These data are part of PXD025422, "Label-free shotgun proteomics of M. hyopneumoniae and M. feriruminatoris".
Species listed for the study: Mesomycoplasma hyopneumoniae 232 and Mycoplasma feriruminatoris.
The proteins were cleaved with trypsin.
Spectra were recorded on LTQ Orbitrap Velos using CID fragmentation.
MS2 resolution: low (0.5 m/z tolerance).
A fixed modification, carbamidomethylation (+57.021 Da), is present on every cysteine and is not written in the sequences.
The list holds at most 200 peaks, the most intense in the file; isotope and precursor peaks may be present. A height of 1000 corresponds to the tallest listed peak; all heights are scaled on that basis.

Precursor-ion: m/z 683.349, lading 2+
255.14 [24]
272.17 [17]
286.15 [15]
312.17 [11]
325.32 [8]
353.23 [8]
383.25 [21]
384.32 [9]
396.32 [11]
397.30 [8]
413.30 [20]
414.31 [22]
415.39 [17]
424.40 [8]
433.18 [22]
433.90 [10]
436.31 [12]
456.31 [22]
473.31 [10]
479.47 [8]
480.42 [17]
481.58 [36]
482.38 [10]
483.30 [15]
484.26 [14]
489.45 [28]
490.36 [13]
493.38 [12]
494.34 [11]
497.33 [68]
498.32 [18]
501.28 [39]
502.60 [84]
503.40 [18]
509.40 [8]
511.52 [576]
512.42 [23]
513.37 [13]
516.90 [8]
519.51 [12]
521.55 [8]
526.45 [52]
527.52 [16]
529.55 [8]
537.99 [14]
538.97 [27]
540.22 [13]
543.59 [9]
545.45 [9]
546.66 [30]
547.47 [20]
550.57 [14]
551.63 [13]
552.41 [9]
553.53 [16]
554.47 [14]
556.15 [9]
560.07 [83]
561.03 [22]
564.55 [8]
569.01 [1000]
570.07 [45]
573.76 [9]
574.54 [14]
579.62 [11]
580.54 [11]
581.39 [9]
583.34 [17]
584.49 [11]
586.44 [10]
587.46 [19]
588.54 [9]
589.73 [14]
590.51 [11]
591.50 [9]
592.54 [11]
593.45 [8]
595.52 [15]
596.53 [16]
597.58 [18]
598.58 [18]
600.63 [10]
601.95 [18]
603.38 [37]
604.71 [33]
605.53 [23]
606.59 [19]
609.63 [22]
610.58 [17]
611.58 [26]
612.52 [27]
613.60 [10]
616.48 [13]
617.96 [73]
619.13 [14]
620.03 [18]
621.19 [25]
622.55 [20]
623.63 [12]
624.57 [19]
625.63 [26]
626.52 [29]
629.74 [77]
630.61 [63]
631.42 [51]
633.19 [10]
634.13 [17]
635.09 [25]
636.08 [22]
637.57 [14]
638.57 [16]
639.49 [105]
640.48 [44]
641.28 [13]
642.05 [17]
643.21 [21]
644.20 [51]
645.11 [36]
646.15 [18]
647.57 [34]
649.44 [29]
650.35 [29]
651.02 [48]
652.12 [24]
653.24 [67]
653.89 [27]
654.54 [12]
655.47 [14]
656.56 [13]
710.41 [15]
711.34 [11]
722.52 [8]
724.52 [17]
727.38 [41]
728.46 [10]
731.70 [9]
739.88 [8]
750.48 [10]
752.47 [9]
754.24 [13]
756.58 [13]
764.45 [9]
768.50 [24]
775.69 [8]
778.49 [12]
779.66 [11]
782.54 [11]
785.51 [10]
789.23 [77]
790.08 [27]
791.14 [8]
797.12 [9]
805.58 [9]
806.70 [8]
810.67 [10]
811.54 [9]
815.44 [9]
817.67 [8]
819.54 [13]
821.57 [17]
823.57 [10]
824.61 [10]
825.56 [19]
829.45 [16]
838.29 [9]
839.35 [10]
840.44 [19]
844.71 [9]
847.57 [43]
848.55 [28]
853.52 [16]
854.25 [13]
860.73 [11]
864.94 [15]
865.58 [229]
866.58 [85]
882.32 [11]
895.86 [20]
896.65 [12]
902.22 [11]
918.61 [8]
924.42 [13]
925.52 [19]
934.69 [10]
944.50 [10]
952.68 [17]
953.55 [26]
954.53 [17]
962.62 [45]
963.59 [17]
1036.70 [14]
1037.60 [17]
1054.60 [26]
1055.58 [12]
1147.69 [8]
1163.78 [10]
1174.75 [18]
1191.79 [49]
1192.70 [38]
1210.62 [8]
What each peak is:
y3: 413.30
y4: 526.45
y5: 639.49
y6: 768.50
y7: 865.58
y8 2+: 511.52
y9 2+: 569.01
b4: 501.28
b6: 727.38
b8: 953.55
b9: 1054.60
b10: 1191.79
y5-NH3: 622.55
y7-H2O: 847.57
y8-H2O 2+: 502.60
y9-H2O 2+: 560.07
y4 isotope: 527.52
y5 isotope: 640.48
b6 isotope: 728.46
y7 isotope: 866.58
b8 isotope: 954.53
b9 isotope: 1055.58
b10 isotope: 1192.70
Proposed peptide: NDDRPEIITHR
ID confidence: very high, 99%
PTMs: none
Formula: C56H92N20O20
Calculated monoisotopic mass: 1364.6797 Da
Bond coverage: 9 of 10
Protein: Adenylate kinase (adk, Q601J4)
Order not shown by the fragments: N1-D2